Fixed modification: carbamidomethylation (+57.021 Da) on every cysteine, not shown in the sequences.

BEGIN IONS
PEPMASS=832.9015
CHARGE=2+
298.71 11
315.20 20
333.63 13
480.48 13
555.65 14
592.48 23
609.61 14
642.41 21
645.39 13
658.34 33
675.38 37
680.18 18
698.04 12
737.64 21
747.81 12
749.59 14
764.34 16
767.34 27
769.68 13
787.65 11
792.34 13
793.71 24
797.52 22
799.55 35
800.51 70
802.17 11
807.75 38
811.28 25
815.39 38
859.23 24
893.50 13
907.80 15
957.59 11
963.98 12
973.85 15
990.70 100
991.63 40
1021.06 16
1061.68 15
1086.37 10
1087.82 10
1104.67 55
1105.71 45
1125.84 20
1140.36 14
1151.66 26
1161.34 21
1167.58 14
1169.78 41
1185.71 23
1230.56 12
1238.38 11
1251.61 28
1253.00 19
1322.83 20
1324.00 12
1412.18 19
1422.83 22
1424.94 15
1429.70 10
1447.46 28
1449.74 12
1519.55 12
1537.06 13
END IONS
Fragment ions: 480.48: y_4, 893.50: y_8, 990.70: y_9, 1104.67: y_10, 1251.61: y_11, 1322.83: y_12, 675.38: b_6, 1185.71: b_11, 658.34: b_6-NH3, 1167.58: b_11-H2O, 1429.70: b_13-H2O, 315.20: a_3 or y_3-H2O, 991.63: y_9 13C, 1105.71: y_10 13C, 1324.00: y_12 13C
Leading candidate: N[Deamidated]QVAM[Oxidation]NPVNTVFDAK
Probability correct: 0.60
Runners-up: NQ[Deamidated]VAM[Oxidation]NPVNTVFDAK (0.25); NQVAM[Oxidation]N[Deamidated]PVNTVFDAK (0.15)
The doubt is over which residue is modified.
Measured neutral mass: 1663.788 Da

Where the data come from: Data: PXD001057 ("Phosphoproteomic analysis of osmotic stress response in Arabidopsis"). This sample is of Arabidopsis thaliana origin. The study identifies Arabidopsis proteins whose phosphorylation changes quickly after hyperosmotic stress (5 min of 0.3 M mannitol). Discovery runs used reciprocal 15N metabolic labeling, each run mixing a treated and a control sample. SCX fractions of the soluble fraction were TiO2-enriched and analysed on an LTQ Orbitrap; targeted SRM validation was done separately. Conditions of this sample: strain: Columbia-0; genotype: wild type; time: 10 d growth, 5 min treatment; medium: modified Murashige and Skoog liquid medium with 1% sucrose; extract: soluble fraction, phosphopeptides enriched by TiO2; fraction: SCX fraction 6. The mass spectrometer used for acquisition was LTQ Orbitrap. Fragment tolerance: 0.5 m/z.